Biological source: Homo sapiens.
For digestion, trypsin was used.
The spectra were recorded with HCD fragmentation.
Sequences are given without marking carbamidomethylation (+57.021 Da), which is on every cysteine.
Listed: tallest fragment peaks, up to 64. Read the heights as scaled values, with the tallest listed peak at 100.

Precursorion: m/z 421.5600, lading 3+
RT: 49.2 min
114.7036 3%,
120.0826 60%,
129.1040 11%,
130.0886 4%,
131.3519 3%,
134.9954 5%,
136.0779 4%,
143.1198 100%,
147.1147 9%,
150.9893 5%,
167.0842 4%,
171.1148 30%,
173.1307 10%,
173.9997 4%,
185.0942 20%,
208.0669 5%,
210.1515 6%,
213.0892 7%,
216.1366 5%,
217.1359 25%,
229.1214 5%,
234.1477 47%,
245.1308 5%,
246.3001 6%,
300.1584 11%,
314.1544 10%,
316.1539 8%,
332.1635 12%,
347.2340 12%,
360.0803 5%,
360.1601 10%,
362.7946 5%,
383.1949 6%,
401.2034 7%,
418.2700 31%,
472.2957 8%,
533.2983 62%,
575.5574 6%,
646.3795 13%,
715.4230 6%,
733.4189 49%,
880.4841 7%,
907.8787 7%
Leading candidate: GIDPFSLDALSK, probability 0.99
Modified residues: none
Elemental formula: C57H91N13O19
Protein: T-complex protein 1 subunit zeta (CCT6A, P40227)
Species: Homo sapiens
Order not shown by the fragments: G1-I2, D3-P4
Fragment assignments: 143.1198: a2+, 533.2983: y5+, 120.0826: imm F, 733.4189: y7+, 234.1477: y2+, 418.2700: y4+, 171.1148: b2+, 217.1359: internal-PF-CO, 185.0942: internal-DP-CO, 646.3795: y6+, 347.2340: y3+, 332.1635: internal-PFS, 300.1584: internal-LDA, 129.1040: y1-H2O+, 360.1601: internal-DPF, 314.1544: internal-PFS-H2O, 147.1147: y1+, 316.1539: internal-SLD, 213.0892: internal-DP, 880.4841: y8+, 383.1949: b4+, 245.1308: internal-PF, 216.1366: y2-H2O+, 229.1214: internal-ID, 130.0886: y1-NH3+